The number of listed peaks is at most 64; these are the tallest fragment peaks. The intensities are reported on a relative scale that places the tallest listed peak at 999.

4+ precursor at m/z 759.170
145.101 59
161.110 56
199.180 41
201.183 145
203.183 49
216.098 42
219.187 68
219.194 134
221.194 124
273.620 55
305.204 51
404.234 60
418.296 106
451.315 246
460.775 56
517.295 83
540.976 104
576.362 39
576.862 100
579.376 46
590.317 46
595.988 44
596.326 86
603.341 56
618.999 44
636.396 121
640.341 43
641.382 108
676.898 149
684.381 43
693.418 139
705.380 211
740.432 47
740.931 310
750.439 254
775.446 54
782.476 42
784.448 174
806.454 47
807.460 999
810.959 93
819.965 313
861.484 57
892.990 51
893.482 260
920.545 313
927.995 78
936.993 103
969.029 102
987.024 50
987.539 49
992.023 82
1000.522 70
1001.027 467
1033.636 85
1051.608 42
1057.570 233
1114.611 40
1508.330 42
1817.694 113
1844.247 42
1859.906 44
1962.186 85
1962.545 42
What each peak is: y(6)+ = 807.460, b(14)++ = 1001.027, b(11)++ = 819.965, y(7)+ = 920.545, b(9)++ = 740.931, b(12)++ = 893.482, y(5)+ = 750.439, y(1)+ = 451.315, b(15)++ = 1057.570, b(10)++ = 784.448, b(8)++ = 676.898, y(4)+ = 693.418, y(3)+ = 636.396, b(7)++ = 641.382, b(1)+ = 418.296, b(13)++ = 936.993, b(6)++ = 576.862, b(11)-H2O++ = 810.959, y(8)+ = 1033.636, b(14)-H2O++ = 992.023, b(13)-H2O++ = 927.995, y(6)++ = 404.234, y(7)++ = 460.775, b(10)-H2O++ = 775.446, y(2)+ = 579.376, QS internal = 216.098, b(3)+ = 576.362
ID: (itraq8)-LASGSK(itraq8)EAQSAM(ox)SQLLGGGGQK(itraq8)
Confidence in the match: almost certain, 99%
Other contenders: n/a
Calculated mass: 3032.6693 Da; Matched intensity: 67%; Stretches of unproven order: A2-S3, G4-K6

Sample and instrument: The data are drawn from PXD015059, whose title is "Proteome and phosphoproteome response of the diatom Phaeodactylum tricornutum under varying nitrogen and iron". Sample origin: Phaeodactylum tricornutum. Recorded for this sample: material: cells; fraction: fraction 3. The mass spectrometer used for acquisition was LTQ Orbitrap Velos.